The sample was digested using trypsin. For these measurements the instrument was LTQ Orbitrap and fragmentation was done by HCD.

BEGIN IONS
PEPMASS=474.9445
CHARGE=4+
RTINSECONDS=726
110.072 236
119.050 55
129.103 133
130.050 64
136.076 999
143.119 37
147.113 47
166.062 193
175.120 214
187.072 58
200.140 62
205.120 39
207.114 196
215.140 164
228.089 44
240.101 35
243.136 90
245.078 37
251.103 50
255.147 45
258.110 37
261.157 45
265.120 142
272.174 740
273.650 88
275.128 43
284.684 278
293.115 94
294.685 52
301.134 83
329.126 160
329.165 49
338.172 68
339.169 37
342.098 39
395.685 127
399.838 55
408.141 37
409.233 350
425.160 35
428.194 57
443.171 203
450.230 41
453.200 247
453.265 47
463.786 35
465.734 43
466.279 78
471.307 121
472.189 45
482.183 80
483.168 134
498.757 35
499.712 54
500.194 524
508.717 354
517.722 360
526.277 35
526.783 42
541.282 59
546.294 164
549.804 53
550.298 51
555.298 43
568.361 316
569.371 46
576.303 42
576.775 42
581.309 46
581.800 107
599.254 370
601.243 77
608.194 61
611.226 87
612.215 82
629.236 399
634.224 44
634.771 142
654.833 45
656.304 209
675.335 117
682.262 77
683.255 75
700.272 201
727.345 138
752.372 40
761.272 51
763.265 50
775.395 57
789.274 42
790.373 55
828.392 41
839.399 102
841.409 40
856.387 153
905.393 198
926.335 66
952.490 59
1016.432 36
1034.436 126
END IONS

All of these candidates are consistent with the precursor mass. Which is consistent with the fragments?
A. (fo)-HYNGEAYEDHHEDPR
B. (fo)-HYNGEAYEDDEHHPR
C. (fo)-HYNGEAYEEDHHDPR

Best fit: B
Matches among the b and y ions: 17 for A, 22 for B and 15 for C.

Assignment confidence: 0.90
Peak identities: 110.072 [imm H]; 136.076 [imm Y]; 166.062 [b1]; 175.120 [y1]; 187.072 [internal-GE]; 205.120 [y3++]; 240.101 [internal-GEA-H2O]; 245.078 [internal-ED]; 255.147 [y2-NH3]; 258.110 [internal-GEA]; 265.120 [internal-YE-CO]; 272.174 [y2]; 273.650 [y4++]; 275.128 [internal-HH]; 293.115 [internal-YE]; 301.134 [a2]; 329.126 [b2]; 329.165 [y5-H2O++]; 338.172 [y5++]; 395.685 [y6++]; 399.838 [y9+++]; 408.141 [internal-YED]; 409.233 [y3]; 425.160 [b3-H2O]; 443.171 [b3]; 453.200 [y7++]; 482.183 [b4-H2O]; 483.168 [b4-NH3]; 500.194 [b4]; 508.717 [y8-H2O++]; 517.722 [y8++]; 546.294 [y4]; 599.254 [y9++]; 601.243 [a5]; 611.226 [b5-H2O]; 612.215 [b5-NH3]; 629.236 [b5]; 634.771 [y10++]; 675.335 [y5]; 682.262 [b6-H2O]; 700.272 [b6]; 905.393 [y7]; 1016.432 [y8-H2O]; 1034.436 [y8]